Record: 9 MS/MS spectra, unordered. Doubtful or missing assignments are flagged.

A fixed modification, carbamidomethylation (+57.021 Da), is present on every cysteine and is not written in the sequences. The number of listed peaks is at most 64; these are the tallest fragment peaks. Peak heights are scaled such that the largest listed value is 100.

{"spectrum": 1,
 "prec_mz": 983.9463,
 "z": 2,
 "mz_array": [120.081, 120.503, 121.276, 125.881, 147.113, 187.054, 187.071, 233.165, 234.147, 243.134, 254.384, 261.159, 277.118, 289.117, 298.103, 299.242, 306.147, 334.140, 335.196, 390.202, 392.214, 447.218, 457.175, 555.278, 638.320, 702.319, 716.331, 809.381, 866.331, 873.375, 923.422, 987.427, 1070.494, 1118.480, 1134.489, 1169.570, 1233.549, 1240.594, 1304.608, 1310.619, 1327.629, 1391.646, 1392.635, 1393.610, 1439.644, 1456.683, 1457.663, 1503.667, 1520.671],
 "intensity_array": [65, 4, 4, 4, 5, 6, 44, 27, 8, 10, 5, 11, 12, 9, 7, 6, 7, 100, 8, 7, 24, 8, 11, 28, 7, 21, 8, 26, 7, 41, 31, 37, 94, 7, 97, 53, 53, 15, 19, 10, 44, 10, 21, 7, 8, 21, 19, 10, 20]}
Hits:
1. GEFIESAVFNGNM[+15.9949]YGTSK	high, 99%
Explained peaks: b3 (334.140), y10 (1134.489), y10-CH4SO (1070.494), F immonium (120.081), y11 (1233.549), b2 (187.071), y13-CH4SO (1327.629), y8 (873.375), y9 (987.427), y9-CH4SO (923.422), y5 (555.278), internal-FI-CO (233.165), y8-CH4SO (809.381), y4 (392.214), y6 (702.319), y14 (1520.671), y12 (1304.608), y12-CH4SO (1240.594), internal-EF (277.118), internal-FI (261.159), y13 (1391.646), y14-NH3 (1503.667), internal-IE (243.134), y2 (234.147), y3 (335.196), b4 (447.218), b7-H2O (716.331), a3 (306.147), internal-EFI (390.202), y6-CH4SO (638.320), y1 (147.113)

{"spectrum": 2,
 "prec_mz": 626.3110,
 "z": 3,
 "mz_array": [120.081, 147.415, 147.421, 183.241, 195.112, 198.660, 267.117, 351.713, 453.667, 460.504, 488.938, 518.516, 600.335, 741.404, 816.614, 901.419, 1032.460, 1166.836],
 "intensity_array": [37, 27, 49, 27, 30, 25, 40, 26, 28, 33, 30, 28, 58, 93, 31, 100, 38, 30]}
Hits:
1. MYPVAVAIMGEDPNLEK	low, 60%
Explained peaks: y8 (901.419), y5 (600.335), a2 (267.117), y9 (1032.460)

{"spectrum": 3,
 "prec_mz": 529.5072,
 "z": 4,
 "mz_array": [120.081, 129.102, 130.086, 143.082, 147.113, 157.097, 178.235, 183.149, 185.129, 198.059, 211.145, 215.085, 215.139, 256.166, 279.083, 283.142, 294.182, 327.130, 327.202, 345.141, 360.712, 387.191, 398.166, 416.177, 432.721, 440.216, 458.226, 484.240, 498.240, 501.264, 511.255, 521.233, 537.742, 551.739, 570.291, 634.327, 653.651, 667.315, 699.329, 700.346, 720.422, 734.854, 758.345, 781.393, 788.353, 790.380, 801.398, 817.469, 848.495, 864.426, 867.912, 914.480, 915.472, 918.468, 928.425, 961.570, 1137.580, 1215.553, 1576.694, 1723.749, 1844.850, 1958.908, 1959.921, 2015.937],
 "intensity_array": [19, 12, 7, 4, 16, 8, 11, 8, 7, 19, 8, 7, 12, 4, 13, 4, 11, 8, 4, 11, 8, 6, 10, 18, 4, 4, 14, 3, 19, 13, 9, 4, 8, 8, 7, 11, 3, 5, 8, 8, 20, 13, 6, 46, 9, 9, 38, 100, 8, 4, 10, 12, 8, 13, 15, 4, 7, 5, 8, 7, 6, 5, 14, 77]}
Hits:
1. VGPQHQAGSDSHLTGMAFFK	fairly high, 90%
Explained peaks: y19 (2015.937), y7 (801.398), F immonium (120.081), y1 (147.113), b5-H2O (501.264), y14 2+ (734.854), y8 (914.480), a2 (129.102), y2 (294.182), y13 2+ (699.329), y6 (700.346), b2 (157.097), y1-NH3 (130.086), y17-NH3 (1844.850), y18 (1958.908), internal-GPQ (283.142), y18 3+ (653.651)

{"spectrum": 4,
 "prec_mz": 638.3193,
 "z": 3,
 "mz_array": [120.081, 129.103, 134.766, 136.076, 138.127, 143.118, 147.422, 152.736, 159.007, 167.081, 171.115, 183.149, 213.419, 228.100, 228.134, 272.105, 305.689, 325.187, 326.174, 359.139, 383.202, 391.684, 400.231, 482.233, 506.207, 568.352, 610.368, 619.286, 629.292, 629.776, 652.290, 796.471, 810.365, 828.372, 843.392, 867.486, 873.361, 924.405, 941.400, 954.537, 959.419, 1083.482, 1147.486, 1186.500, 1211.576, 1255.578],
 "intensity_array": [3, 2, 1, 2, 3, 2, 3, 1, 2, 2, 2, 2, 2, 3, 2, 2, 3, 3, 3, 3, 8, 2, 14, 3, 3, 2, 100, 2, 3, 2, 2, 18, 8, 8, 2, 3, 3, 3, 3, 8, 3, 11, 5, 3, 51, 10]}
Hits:
1. QESPLDGTMSASVPIPQR	fairly high, 90%
Explained peaks: y5 (610.368), y7 (796.471), y3 (400.231), b8-H2O (810.365), y9 (954.537), b8 (828.372), y3-NH3 (383.202), internal-PLD (326.174), b12-H2O (1186.500), b9-H2O (941.400), b9 (959.419), y5 2+ (305.689), b6-H2O (652.290)

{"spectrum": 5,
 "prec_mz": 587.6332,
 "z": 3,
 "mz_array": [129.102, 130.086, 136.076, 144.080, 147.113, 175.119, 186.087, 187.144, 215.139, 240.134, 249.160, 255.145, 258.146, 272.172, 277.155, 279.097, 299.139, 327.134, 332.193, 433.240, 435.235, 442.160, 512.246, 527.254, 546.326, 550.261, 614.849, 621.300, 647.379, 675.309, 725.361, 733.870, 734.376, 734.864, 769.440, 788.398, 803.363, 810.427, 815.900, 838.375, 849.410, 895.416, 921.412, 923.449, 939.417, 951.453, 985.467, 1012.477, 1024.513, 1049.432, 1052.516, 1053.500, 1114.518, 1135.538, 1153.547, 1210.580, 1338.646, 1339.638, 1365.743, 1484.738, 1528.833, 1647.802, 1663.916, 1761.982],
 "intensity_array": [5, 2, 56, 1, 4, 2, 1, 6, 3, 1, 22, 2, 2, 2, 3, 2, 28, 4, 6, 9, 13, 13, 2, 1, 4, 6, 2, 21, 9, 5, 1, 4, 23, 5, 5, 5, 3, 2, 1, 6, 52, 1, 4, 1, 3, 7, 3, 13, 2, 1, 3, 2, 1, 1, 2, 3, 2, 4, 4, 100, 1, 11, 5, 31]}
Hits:
1. LYPREEYYTLTGQK	high, 99%
Explained peaks: y12 (1484.738), Y immonium (136.076), internal-YY-CO (299.139), a2 (249.160), y13 (1647.802), y4 (433.240), y6 (647.379), b7 (951.453), internal-PREEYY (838.375), internal-TL-CO (187.144), y3 (332.193), b12-H2O 2+ (734.864), internal-PREEY (675.309), b6 (788.398), y1-H2O (129.102), internal-YY (327.134), y5 (546.326), y1 (147.113), y12-H2O 2+ (733.870), internal-TL (215.139), b2 (277.155), y7 (810.427), internal-PREE (512.246), y1-NH3 (130.086), y2-NH3 (258.146), b8 (1114.518), y13-NH3 2+ (815.900), internal-GQ (186.087)

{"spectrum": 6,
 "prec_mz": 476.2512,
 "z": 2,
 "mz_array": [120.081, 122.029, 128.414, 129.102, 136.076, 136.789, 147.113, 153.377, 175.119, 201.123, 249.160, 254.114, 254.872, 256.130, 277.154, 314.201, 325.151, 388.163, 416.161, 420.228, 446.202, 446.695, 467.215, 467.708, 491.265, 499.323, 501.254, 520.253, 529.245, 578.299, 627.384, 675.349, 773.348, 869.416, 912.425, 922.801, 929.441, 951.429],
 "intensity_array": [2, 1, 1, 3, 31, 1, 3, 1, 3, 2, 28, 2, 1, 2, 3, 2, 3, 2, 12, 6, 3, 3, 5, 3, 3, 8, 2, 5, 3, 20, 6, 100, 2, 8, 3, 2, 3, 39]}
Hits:
1. IYPSACIK	fairly high, 95%
Explained peaks: y6 (675.349), Y immonium (136.076), a2 (249.160), y5 (578.299), internal-PSAC (416.161), y3 (420.228), y4 (491.265), b2 (277.154), internal-PSACI (529.245), y1-H2O (129.102), y1 (147.113), internal-PSA (256.130)

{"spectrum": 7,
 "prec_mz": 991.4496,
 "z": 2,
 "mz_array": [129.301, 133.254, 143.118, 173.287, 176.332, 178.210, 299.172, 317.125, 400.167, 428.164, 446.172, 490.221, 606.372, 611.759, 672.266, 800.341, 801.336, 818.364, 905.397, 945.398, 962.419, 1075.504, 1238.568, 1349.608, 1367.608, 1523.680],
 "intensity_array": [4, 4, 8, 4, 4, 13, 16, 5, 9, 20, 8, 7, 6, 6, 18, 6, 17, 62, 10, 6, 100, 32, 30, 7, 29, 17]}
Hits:
1. AVQCGVEYIGSPSGSNNDK	high, 99%
Explained peaks: y10 (962.419), y8 (818.364), y11 (1075.504), y12 (1238.568), y13 (1367.608), y8-NH3 (801.336), b3 (299.172), y9 (905.397), internal-CGVE (446.172), a2 (143.118), y13-H2O (1349.608), y4 (490.221), y10-NH3 (945.398), internal-CGV (317.125)

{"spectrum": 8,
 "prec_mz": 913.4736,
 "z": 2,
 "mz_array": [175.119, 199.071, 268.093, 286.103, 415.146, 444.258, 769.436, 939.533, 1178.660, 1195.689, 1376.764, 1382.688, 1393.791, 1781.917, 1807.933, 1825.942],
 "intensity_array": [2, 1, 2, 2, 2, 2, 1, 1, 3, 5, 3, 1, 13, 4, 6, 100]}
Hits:
1. [+42.0106]-SSSEPTPAAAVSVRPATR	low, 60%
Explained peaks: precursor (1825.942), y14 (1393.791), y12 (1195.689), y12-NH3 (1178.660), y14-NH3 (1376.764), y4 (444.258), b3-H2O (286.103), b4-H2O (415.146), y1 (175.119), y7-NH3 (769.436), b2-H2O (199.071), y9-NH3 (939.533), b14 (1382.688)

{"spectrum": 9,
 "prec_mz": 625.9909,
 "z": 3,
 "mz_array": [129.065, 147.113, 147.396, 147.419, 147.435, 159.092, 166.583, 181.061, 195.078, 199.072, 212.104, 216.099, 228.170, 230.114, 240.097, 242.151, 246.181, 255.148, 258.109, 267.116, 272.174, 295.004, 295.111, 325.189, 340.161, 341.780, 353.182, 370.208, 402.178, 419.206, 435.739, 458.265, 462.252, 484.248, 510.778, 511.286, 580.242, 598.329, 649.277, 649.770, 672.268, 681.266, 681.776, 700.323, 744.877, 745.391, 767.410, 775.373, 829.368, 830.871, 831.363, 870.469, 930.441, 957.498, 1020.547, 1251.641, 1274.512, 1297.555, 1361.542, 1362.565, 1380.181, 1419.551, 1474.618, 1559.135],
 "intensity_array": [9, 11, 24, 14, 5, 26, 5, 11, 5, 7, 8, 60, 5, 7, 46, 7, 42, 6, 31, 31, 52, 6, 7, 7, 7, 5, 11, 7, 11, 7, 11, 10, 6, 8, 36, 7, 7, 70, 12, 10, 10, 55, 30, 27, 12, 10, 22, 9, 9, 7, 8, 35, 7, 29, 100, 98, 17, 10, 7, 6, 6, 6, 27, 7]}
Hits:
1. EQIQQTQPGVAHTPDVK	fairly high, 90%
Explained peaks: y10 (1020.547), b2-H2O (240.097), y2 (246.181), y10 2+ (510.778), b2 (258.109), y7 (767.410), y14-NH3 2+ (744.877), b3-H2O (353.182), y1 (147.113), y4 (458.265), a2 (230.114), internal-PGVA (325.189), internal-QIQ (370.208), y9 2+ (462.252), y2-H2O (228.170)

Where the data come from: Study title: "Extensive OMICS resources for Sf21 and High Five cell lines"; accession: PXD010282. Species in the dataset: Spodoptera frugiperda and Trichoplusia ni. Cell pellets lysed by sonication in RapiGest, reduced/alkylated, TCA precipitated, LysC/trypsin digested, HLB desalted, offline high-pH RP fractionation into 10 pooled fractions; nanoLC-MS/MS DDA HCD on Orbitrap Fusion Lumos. Cleavage enzyme: trypsin. Processing: isotope clusters collapsed and converted to charge 1; other peaks left as measured.